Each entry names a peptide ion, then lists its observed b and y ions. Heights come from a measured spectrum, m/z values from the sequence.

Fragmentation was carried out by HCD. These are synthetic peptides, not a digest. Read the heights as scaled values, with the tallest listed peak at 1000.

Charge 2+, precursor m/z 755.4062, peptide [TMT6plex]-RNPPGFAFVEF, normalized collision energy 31
[
166.086,70 y1
295.129,40 y2
386.271,70 b1
394.197,30 y3
449.758,60 b6^2
485.277,350 b7^2
500.314,180 b2
558.811,970 b8^2
597.367,20 b3
608.345,710 b9^2
672.867,1000 b10^2
751.441,30 b5
898.510,70 b6
913.445,20 y8
969.547,210 b7
1010.498,190 y9
1116.615,290 b8
1215.684,140 b9
1344.726,40 b10
]

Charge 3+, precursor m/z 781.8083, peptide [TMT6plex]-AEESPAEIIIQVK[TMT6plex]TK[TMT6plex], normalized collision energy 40
[
301.207,200 b1
376.276,1000 y1
417.794,40 y3^2
430.250,220 b2
467.328,70 y4^2
477.323,290 y2
559.292,360 b3
587.900,150 y6^2
644.442,70 y7^2
646.325,560 b4
700.984,30 y8^2
743.377,20 b5
814.414,300 b6
849.550,60 y11^2
893.066,40 y12^2
933.650,220 y4
934.051,70 b13^2
943.457,1000 b7
957.587,30 y13^2
984.575,170 b14^2
1022.109,20 y14^2
1056.541,480 b8
1061.708,300 y5
1174.792,250 y6
1282.709,90 b10
1287.876,110 y7
1400.960,40 y8
1410.768,40 b11
1509.836,20 b12
1530.003,30 y9
1698.093,30 y11
]

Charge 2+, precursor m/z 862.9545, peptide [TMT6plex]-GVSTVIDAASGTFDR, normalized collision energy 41
[
175.119,1000 y1
287.192,590 b1
290.146,60 y2
377.180,10 y7^2
386.260,330 b2
437.214,60 y3
473.292,290 b3
574.340,560 b4
595.283,90 y5
673.408,500 b5
682.315,70 y6
753.353,60 y7
786.492,120 b6
824.390,790 y8
901.519,390 b7
939.417,90 y9
972.556,110 b8
1043.593,40 b9
1052.501,80 y10
1130.625,10 b10
1151.569,50 y11
1187.647,10 b11
1252.617,40 y12
1339.649,70 y13
1438.717,20 y14
1550.790,40 b14
]

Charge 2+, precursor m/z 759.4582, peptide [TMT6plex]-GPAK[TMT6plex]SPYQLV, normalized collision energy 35
[
118.086,20 y1
231.170,30 y2
287.192,110 b1
359.229,10 y3
450.289,200 b5^2
455.282,30 b3
498.816,10 b6^2
580.347,330 b7^2
616.366,10 y9^2
619.345,20 y5
644.377,1000 b8^2
700.919,320 b9^2
706.377,10 y6
812.539,60 b4
899.571,50 b5
1063.635,20 y7
1159.688,20 b7
1231.725,40 y9
1287.746,10 b8
]

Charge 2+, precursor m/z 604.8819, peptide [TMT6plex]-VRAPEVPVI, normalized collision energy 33
[
132.102,40 y1
231.170,80 y2
328.223,510 y3
391.740,470 b5^2
440.766,30 y8^2
441.274,410 b6^2
485.340,30 b2
489.800,1000 b7^2
539.335,920 b8^2
556.377,40 b3
653.387,20 y6
782.472,420 b5
880.525,40 y8
881.541,610 b6
1077.662,50 b8
]

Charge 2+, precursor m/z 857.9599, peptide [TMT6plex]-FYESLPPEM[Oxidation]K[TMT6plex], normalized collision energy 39
[
376.276,388 y1
377.239,761 b1
423.733,45 y5^2
523.311,45 y2
540.302,343 b2
669.345,702 b3
749.406,60 y4
756.377,1000 b4
846.459,164 y5
869.461,463 b5
966.513,45 b6
1192.609,15 b8
]

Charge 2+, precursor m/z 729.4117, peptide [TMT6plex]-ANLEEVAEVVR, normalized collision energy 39
[
175.119,890 y1
274.187,110 y2
301.207,400 b1
373.256,460 y3
415.250,440 b2
502.298,50 y4
528.334,260 b3
573.336,150 y5
657.377,410 b4
672.404,330 y6
786.419,1000 b5
801.446,320 y7
885.488,460 b6
930.489,250 y8
956.525,350 b7
1043.573,200 y9
1085.568,580 b8
1157.616,370 y10
1184.636,170 b9
]

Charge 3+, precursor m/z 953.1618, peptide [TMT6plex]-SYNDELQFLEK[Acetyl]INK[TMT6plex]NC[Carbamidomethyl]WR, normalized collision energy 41
[
175.119,390 y1
317.202,450 b1
361.198,120 y2
480.266,180 b2
496.768,40 y5^2
521.229,110 y3
553.790,70 y6^2
594.308,250 b3
635.272,140 y4
695.385,100 y8^2
709.335,1000 b4
838.378,960 b5
933.478,50 b13^2
951.462,400 b6
992.530,80 y5
1079.521,410 b7
1106.573,190 y6
1219.657,70 y7
1226.589,130 b8
1518.805,110 y9
1778.957,50 y11
]

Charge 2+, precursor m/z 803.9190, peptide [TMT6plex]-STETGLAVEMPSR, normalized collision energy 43
[
175.119,844 y1
262.151,67 y2
317.202,500 b1
359.204,611 y3
418.250,233 b2
490.244,1000 y4
547.292,367 b3
619.287,100 y5
648.340,200 b4
705.362,867 b5
718.355,78 y6
789.392,111 y7
818.446,656 b6
889.483,711 b7
902.476,56 y8
959.498,122 y9
988.551,167 b8
1060.546,156 y10
1117.594,156 b9
1189.588,67 y11
1248.634,11 b10
1290.636,67 y12
]